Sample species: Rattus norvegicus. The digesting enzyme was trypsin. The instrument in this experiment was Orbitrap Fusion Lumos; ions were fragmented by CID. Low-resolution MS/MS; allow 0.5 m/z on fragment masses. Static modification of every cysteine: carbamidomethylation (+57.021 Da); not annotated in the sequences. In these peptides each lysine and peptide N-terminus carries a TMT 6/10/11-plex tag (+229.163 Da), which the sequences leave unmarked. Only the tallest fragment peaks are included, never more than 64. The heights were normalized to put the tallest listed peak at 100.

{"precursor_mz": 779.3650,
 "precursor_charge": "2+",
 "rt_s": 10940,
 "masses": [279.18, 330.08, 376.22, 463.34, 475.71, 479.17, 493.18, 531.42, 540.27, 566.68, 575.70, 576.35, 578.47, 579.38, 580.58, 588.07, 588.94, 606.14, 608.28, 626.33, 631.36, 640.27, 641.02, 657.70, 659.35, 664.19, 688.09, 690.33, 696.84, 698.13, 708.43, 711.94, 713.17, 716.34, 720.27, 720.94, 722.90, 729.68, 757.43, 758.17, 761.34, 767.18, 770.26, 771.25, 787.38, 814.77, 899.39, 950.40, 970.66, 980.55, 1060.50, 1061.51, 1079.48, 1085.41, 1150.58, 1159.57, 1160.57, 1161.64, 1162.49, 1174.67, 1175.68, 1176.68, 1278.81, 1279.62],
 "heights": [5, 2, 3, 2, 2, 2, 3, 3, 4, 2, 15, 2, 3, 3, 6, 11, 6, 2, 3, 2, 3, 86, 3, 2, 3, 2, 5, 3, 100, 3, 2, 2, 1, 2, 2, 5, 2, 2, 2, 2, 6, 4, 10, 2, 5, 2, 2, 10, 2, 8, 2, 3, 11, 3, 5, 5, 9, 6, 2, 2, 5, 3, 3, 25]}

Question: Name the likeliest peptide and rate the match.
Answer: NEGEGAYEAELF [0.99]

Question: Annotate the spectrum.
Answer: y2 279.18; y5 608.28; a4 631.36; b4 659.35; b5 716.34; b6 787.38; y8 899.39; b7 950.40; b8-H2O 1061.51; b8 1079.48; y10 1085.41; b9 1150.58; b10 1279.62

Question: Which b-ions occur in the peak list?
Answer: b4, b5, b6, b7, b8, b9 and b10.

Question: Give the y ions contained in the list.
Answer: y2, y5, y8 and y10.

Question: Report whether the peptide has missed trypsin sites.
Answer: Count: 0.

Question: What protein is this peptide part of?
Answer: Integrin alpha-8 (Itga8, F7F1E3), residues 701 to 712 (other genes whose proteins hold it: 1).